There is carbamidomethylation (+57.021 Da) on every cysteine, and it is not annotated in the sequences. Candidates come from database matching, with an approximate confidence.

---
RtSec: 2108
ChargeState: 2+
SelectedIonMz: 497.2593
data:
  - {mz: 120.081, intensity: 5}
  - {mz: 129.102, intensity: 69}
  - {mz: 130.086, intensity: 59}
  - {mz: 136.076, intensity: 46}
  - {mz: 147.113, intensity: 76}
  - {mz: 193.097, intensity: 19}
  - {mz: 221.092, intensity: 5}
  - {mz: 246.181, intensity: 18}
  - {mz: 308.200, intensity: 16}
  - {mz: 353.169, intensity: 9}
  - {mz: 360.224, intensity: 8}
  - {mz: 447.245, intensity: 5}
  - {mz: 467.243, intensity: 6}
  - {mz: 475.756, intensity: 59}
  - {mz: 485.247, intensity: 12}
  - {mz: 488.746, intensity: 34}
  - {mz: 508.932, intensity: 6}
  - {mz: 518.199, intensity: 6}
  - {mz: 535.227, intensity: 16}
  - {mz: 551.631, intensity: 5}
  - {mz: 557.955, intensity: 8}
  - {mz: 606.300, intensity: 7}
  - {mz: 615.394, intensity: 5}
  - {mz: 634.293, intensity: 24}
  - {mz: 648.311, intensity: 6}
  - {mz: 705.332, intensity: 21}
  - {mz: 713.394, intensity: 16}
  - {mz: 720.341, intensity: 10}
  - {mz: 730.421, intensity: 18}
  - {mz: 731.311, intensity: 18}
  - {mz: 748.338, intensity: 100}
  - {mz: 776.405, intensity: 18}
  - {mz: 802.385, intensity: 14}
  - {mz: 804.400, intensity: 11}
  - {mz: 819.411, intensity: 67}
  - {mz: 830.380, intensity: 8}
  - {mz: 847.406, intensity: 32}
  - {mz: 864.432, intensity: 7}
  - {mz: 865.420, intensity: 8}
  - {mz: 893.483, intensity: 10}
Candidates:
  (carb)-GYDRVNVK: 0.90
Formula: C42H68N14O14
Monoisotopic mass: 992.5039 Da
Error: +0.1 ppm
Intensity explained: 77%
Taxon: Trichoplusia ni
Order taken from the database: none
Annotated peaks:
129.102,y1-H2O
130.086,y1-NH3
136.076,imm(Y)
147.113,y1
246.181,y2
308.200,y5(2+)
360.224,y3
447.245,y7(2+)
485.247,int. DRVN
488.746,parent-NH3(2+)
518.199,b4-NH3
535.227,b4
606.300,a5
615.394,y5
634.293,b5
713.394,y6-NH3
720.341,a6
730.421,y6
731.311,b6-NH3
748.338,b6
819.411,a7
830.380,b7-NH3
847.406,b7
893.483,y7

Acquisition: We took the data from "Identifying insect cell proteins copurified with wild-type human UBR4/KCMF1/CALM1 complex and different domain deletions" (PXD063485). Organism of origin: Trichoplusia ni. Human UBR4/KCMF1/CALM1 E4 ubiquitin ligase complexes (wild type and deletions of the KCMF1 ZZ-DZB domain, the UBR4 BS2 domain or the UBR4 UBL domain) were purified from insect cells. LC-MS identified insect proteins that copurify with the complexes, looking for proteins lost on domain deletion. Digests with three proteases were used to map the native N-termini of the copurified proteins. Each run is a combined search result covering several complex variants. Digested with trypsin. Tandem mass spectra were obtained on Orbitrap Exploris 480 by means of HCD fragmentation.